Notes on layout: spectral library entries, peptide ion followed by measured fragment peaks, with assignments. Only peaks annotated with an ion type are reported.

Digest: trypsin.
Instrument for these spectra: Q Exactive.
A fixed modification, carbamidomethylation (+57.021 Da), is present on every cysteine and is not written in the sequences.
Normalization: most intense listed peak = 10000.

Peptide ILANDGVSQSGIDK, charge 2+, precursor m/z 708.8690
157.13 → 424 [int. LA-CO] / 185.13 → 568 [int. LA] / 186.09 → 431 [int. AN] / 199.18 → 10000 [a2] / 216.10 → 814 [int. SQ] /
227.17 → 7007 [b2] / 262.14 → 2209 [y2] / 287.09 → 665 [int. NDG] / 432.24 → 880 [y4] / 519.27 → 2808 [y5] /
734.37 → 7041 [y7] / 890.46 → 3464 [y9] / 1005.48 → 2983 [y10] / 1119.52 → 3701 [y11] / 1190.55 → 6597 [y12]
Posterior probability: 0.99

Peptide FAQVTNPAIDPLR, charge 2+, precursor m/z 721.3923
173.13 → 1199 [int. VT-CO] / 175.12 → 2432 [y1] / 183.11 → 896 [int. VT-H2O] / 191.12 → 1454 [a2] / 200.10 → 1232 [int. AQ] /
200.14 → 1232 [int. QV-CO] / 201.12 → 912 [int. VT] / 216.10 → 292 [int. TN] / 219.11 → 1890 [b2] / 228.13 → 1101 [int. QV] /
299.17 → 527 [int. AQV] / 347.17 → 4297 [b3] / 368.23 → 697 [y3-NH3] / 385.25 → 10000 [y3] / 397.21 → 607 [int. PAID] /
500.28 → 1449 [y4] / 684.40 → 327 [y6] / 712.88 → 1214 [prec-NH3 2+] / 781.45 → 6885 [y7] / 895.50 → 2502 [y8] /
996.54 → 5400 [y9] / 1095.61 → 2277 [y10]
Posterior probability: 0.98

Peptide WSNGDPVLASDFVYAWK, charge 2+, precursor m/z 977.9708
159.09 → 10000 [W immonium] / 169.13 → 1201 [int. PV-CO] / 172.07 → 792 [int. NG] / 197.13 → 1366 [int. PV] / 213.08 → 746 [int. DP] /
263.14 → 676 [int. VY] / 274.12 → 1193 [b2] / 287.10 → 927 [int. NGD] / 333.19 → 1152 [y2] / 374.13 → 809 [int. SNGD] /
404.23 → 718 [y3] / 543.18 → 2964 [b5-NH3] / 560.20 → 2915 [b5] / 567.29 → 2588 [y4] / 698.36 → 943 [y12 2+] /
1015.47 → 1288 [y8] / 1086.52 → 2537 [y9] / 1087.52 → 2793 [y9 M+1] / 1199.59 → 3342 [y10] / 1395.73 → 5493 [y12] /
1396.73 → 6191 [y12 M+1]
Posterior probability: 0.99